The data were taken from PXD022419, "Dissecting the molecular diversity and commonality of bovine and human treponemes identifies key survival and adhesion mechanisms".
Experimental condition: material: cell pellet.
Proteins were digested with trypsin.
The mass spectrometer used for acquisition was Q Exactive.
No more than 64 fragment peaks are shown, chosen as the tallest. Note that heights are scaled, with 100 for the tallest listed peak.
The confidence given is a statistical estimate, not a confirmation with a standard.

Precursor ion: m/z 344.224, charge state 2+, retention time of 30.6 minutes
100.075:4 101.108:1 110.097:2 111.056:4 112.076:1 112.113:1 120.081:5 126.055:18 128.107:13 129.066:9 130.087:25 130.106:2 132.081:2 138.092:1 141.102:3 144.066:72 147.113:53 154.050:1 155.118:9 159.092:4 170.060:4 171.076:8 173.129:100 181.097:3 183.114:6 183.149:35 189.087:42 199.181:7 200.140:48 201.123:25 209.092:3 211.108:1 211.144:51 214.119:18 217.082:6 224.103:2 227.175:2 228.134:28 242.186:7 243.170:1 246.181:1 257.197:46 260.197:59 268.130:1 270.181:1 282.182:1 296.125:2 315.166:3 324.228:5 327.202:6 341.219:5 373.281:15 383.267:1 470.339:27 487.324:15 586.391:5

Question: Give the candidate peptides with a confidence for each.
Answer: TVGGLIK
Certainty: very strong

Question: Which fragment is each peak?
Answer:
147.11: y1
260.20: y2
373.28: y3
487.32: y5
586.39: y6
201.12: b2
315.17: b4
130.09: y1-NH3
242.19: y2-H2O
243.17: y2-NH3
183.11: b2-H2O
173.13: a2
214.12: internal-VGG
228.13: internal-GGL
327.20: internal-VGGL
341.22: internal-GGLI
101.11: K immonium

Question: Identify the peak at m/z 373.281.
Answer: The ion at m/z 373.281 is y3, corresponding to the last 3 residues (LIK), charge 1+.